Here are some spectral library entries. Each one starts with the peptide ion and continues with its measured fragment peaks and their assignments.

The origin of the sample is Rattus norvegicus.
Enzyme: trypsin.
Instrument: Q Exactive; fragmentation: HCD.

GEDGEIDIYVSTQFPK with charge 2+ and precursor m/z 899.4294
147.113 <1243> (y1)
159.077 <737> (a2)
159.092 <975>
173.056 <682>
173.128 <562>
175.119 <980>
187.071 <1704> (b2)
197.129 <562>
199.071 <496>
208.108 <481>
242.150 <868>
244.165 <1633> (y2)
249.160 <6537>
256.145 <718>
260.198 <546>
271.139 <512>
277.155 <2619>
284.086 <524> (b3-H2O)
284.141 <1045>
294.181 <475>
300.156 <506> (internal-GEI)
300.781 <498>
300.822 <590>
302.099 <2951> (b3)
325.188 <592>
359.121 <619> (b4)
386.119 <515>
390.209 <2802>
391.238 <1296> (y3)
395.173 <973>
405.212 <1149>
413.182 <1012>
415.182 <609> (internal-DGEI)
453.249 <626>
456.318 <1483>
470.151 <845> (b5-H2O)
471.256 <536>
481.242 <522>
488.162 <1577> (b5)
505.236 <1094>
573.245 <488>
580.314 <513>
618.320 <802>
620.340 <699> (y5)
697.319 <520>
707.375 <2419> (y6)
716.269 <500> (b7)
752.346 <1037>
765.388 <1498>
806.447 <1368> (y7)
894.429 <945>
969.507 <3715> (y8)
981.460 <3269>
1082.579 <1044> (y9)
1110.503 <2268>
1158.627 <1171>
1197.617 <3225> (y10)
1218.627 <751>
1229.676 <1586>
1296.580 <1412>
1310.693 <2010> (y11)
1328.742 <722>
1393.635 <9999>
1504.658 <679>
How sure: 99%

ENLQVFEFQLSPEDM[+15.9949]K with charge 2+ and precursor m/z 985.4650
147.113 <951> (y1)
199.072 <488>
200.140 <914> (internal-NL-CO)
215.138 <530>
226.082 <2323> (b2-H2O)
227.103 <474> (internal-PE)
228.134 <845> (internal-NL)
230.151 <444> (y2-CH4SO)
242.150 <2805> (internal-LQ)
244.093 <5703> (b2)
276.135 <619> (y2-H2O)
277.117 <881> (y2-NH3)
294.147 <3725> (y2)
300.792 <923>
311.170 <1865>
339.166 <4394> (b3-H2O)
340.160 <461>
341.218 <485> (internal-LQV)
342.130 <711> (internal-PED)
345.172 <471>
356.194 <1797> (internal-NLQ)
357.175 <2486> (b3)
374.202 <795>
387.169 <444>
409.174 <1022> (y3)
439.232 <490>
450.201 <677>
467.225 <3208> (b4-H2O)
468.211 <1106> (b4-NH3)
485.234 <2466> (b4)
504.244 <687> (internal-QVFE)
538.301 <561>
550.257 <486>
556.312 <515>
566.292 <2510> (b5-H2O)
567.276 <1472> (b5-NH3)
571.272 <4079> (y5-CH4SO)
584.307 <1633> (b5)
617.258 <910> (y5-H2O)
635.270 <9999> (y5)
658.301 <2575> (y6-CH4SO)
704.290 <679> (y6-H2O)
722.300 <5580> (y6)
764.404 <455>
771.391 <973> (y7-CH4SO)
817.378 <455> (y7-H2O)
835.384 <2250> (y7)
843.398 <424>
946.414 <1107> (y8-NH3)
963.448 <1095> (y8)
1046.510 <1409> (y9-CH4SO)
1075.502 <578>
1110.510 <2751> (y9)
1175.551 <1310> (y10-CH4SO)
1239.552 <2126> (y10)
1304.612 <429>
1322.627 <3281> (y11-CH4SO)
1368.599 <622> (y11-H2O)
1386.622 <5307> (y11)
1421.719 <1454>
1422.689 <530>
1485.687 <2138> (y12)
1486.670 <1088>
1613.735 <812> (y13)
How sure: 99%

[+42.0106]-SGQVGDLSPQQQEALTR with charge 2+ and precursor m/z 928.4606
147.113 <478>
165.544 <387>
167.082 <428>
169.061 <1147> (b2-H2O)
173.262 <444>
175.119 <1266> (y1)
177.511 <436>
186.088 <7016> (internal-GQ)
204.098 <2003>
212.104 <859>
212.894 <983>
245.962 <512>
246.180 <630>
272.124 <635> (internal-VGD)
276.166 <1514> (y2)
297.119 <2489> (b3-H2O)
300.808 <1037>
315.130 <8676> (b3)
355.159 <503>
386.203 <1058> (a4)
389.247 <1044> (y3)
396.191 <808> (b4-H2O)
414.197 <4126> (b4)
440.173 <511>
457.204 <847> (internal-QQEA)
460.289 <1046> (y4)
471.218 <709> (b5)
472.241 <572>
540.217 <428>
568.233 <572> (b6-H2O)
586.245 <1269> (b6)
699.332 <668> (b7)
717.385 <734> (y6)
786.367 <538> (b8)
801.385 <590>
845.443 <821> (y7)
864.430 <802>
973.523 <480> (y8)
999.433 <870>
1001.518 <552>
1070.558 <9999> (y9)
1157.595 <7831> (y10)
1270.668 <1525> (y11)
1385.716 <743> (y12)
1386.694 <670>
1442.716 <3615> (y13)
1541.796 <893> (y14)
How sure: 99%

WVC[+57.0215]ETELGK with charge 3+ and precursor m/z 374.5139
141.102 <366>
143.118 <1901>
147.113 <8377> (y1)
158.092 <274>
159.091 <399> (Imm-W)
166.061 <141>
170.060 <231>
171.113 <561>
175.119 <897>
183.113 <277>
185.165 <1707>
186.124 <2177> (y2-H2O)
187.087 <1733>
187.107 <503> (y2-NH3)
193.097 <140>
197.129 <155>
199.180 <178>
200.140 <371>
201.102 <142>
201.123 <3147>
204.134 <9999> (y2)
213.159 <188>
215.140 <161>
228.133 <455>
229.118 <472>
230.129 <1288>
242.186 <592>
245.124 <246>
246.156 <224>
248.161 <134>
257.139 <170>
258.123 <1037>
260.197 <6715>
262.151 <1334>
268.108 <229>
270.181 <136>
274.124 <141>
275.081 <611>
285.134 <420>
288.006 <139>
300.799 <148>
317.218 <399> (y3)
330.161 <250> (y6-NH3 2+)
338.216 <150>
339.203 <1435>
356.069 <138>
356.228 <150>
357.213 <792>
358.066 <135>
358.197 <746>
387.188 <183>
388.163 <420>
391.193 <1054>
473.282 <281>
490.261 <3596>
517.247 <195>
534.270 <1025>
535.273 <1637>
536.268 <472>
591.292 <155>
647.353 <367>
648.356 <1162>
676.340 <238> (y6)
766.362 <509>
How sure: 85%

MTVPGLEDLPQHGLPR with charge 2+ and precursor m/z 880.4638
147.113 <687>
155.081 <1983> (internal-PG)
158.745 <443>
160.079 <757>
167.080 <449>
169.134 <585>
173.129 <932> (internal-TV-CO)
175.119 <2175> (y1)
183.149 <648>
185.166 <676>
200.140 <477>
201.123 <1136> (internal-TV)
203.243 <514>
205.100 <1091> (a2)
215.084 <6523> (b2-H2O)
215.105 <511>
215.138 <697>
225.978 <465>
226.119 <507> (internal-PQ)
227.176 <815>
231.097 <807>
233.096 <2741> (b2)
268.166 <1839> (internal-PGL)
272.171 <2502> (y2)
300.789 <866>
314.152 <2710> (b3-H2O)
355.160 <617>
397.207 <1925> (internal-PGLE)
442.279 <2455> (y4)
458.260 <524>
466.227 <1306>
494.222 <1297>
512.232 <4016> (internal-PGLED)
579.330 <1763> (y5)
581.300 <602> (y10 2+)
625.321 <737> (internal-PGLEDL)
637.836 <481> (y11 2+)
662.323 <642>
666.352 <791> (y12 2+)
707.398 <580> (y6)
714.883 <6508> (y13 2+)
804.447 <9667> (y7)
917.524 <3567> (y8)
987.479 <759>
1032.565 <3237> (y9)
1044.505 <669>
1143.588 <572> (y10-H2O)
1157.578 <1216>
1161.600 <2773> (y10)
1220.529 <526>
1274.628 <2539>
1275.668 <815>
1331.697 <2041> (y12)
1428.761 <9999> (y13)
How sure: 99%